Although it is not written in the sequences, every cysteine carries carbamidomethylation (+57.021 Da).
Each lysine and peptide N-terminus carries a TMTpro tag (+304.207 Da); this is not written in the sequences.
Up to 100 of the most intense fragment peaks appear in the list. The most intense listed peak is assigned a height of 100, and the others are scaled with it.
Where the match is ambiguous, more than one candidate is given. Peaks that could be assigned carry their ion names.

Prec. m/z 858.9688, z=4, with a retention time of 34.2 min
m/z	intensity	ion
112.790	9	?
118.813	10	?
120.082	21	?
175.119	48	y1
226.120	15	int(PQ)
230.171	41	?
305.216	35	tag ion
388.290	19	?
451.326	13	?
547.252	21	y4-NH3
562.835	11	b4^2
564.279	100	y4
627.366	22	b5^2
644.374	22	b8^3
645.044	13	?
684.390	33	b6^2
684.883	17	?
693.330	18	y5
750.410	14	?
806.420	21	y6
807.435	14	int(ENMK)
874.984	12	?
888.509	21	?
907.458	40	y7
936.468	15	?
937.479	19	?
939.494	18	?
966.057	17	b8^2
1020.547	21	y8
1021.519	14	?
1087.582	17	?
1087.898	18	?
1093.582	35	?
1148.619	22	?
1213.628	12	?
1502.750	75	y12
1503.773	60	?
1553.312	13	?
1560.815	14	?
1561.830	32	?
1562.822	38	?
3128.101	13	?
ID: KMQQENMKPQEQLTLEPYER
Confidence: high
Other possibilities: nothing close
Mass error: +2.9 ppm
Backbone bonds with an ion: 10 of 19
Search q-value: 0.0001
From protein: rRNA 2'-O-methyltransferase fibrillarin (Fbl, P35550)
Position in protein: 291-310
Precursor neutral mass: 3431.846 Da
Order taken from the database: K1-Q4, M7-K8, P9-Q12, P17-E19

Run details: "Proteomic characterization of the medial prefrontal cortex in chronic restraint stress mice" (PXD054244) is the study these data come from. The sample comes from Mus musculus. Sample details: material: medial prefrontal cortex. Enzyme used for proteolysis: trypsin. Recorded on Orbitrap Fusion Lumos.